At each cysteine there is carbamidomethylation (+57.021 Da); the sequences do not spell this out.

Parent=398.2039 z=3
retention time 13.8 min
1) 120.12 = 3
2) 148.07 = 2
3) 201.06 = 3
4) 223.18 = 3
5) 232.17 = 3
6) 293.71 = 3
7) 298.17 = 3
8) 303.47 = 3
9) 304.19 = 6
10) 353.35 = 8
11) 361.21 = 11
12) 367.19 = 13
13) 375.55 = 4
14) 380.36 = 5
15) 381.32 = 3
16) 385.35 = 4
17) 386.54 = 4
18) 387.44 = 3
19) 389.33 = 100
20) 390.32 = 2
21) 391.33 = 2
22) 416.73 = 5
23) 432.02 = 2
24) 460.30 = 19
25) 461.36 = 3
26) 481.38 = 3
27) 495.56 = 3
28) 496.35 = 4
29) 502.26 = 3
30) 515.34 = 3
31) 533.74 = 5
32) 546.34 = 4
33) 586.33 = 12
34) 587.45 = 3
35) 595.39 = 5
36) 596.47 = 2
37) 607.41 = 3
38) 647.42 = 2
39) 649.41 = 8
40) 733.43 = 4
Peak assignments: 460.30 = y_4 | 367.19 = b_6^2 | 586.33 = b_5 | 361.21 = y_3 | 304.19 = y_5^2 | 416.73 = b_7^2 | 733.43 = b_6 | 607.41 = y_5 | 587.45 = b_5 iso1 | 120.12 = F immonium | 232.17 = y_2 | 481.38 = b_8^2 | 461.36 = y_4 iso1 | 293.71 = b_5^2 | 515.34 = b_4
Proposed peptide: KEEQAFVEGR
Confidence: 0.99
Other candidates: none close
Modifications: none | Molecular formula: C51H81N15O18 | Bonds covered: 5 of 9 | From protein: Transcription elongation factor GreA (greA, P80240) | Taxon: Bacillus subtilis | Measured neutral mass: 1191.590 Da | Peptide ends: one end was not made by the enzyme

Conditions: The sample under study is from Bacillus subtilis subsp. subtilis str. 168. Experimental condition: strain: 168 trp+; material: cells (intracellular proteins); extract: Arg-C digest; method: LTQ Orbitrap Elite, CID. The data were collected using CID fragmentation. Fragment m/z values are accurate only to about 0.5.